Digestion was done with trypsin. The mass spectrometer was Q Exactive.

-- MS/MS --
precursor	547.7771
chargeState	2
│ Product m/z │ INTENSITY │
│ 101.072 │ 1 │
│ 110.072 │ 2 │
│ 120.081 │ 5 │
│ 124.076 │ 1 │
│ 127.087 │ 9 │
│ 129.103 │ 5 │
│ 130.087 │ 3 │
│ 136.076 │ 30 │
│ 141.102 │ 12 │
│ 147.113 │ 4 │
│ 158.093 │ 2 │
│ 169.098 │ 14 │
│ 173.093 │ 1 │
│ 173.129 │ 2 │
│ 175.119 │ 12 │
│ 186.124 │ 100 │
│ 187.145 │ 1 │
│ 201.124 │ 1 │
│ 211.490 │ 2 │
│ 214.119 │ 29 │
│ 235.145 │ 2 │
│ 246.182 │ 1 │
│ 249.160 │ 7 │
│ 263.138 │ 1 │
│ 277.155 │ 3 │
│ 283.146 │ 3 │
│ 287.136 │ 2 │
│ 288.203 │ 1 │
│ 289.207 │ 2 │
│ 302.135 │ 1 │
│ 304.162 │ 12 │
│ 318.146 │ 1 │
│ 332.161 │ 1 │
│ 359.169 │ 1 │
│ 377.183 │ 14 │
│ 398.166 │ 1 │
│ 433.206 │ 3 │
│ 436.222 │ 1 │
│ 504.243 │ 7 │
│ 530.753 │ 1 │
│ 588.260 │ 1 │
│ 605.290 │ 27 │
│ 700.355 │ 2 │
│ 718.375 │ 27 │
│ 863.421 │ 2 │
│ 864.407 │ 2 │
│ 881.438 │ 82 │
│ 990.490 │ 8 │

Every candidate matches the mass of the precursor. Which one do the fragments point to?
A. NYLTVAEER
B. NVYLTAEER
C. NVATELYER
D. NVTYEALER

The answer is B. Totals of matched b and y ions: 4 for A, 9 for B, 4 for C and 4 for D.

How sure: 0.99
Annotated peaks: 175.119 y1, 304.162 y2, 433.206 y3, 504.243 y4, 605.290 y5, 718.375 y6, 881.438 y7, 214.119 b2, 377.183 b3, 158.093 y1-NH3, 287.136 y2-NH3, 588.260 y5-NH3, 863.421 y7-H2O, 864.407 y7-NH3, 359.169 b3-H2O, 186.124 a2, 173.093 int. TA, 235.145 int. VY-CO, 249.160 int. YL-CO, 263.138 int. VY, 277.155 int. YL, 302.135 int. TAE, 136.076 immonium Y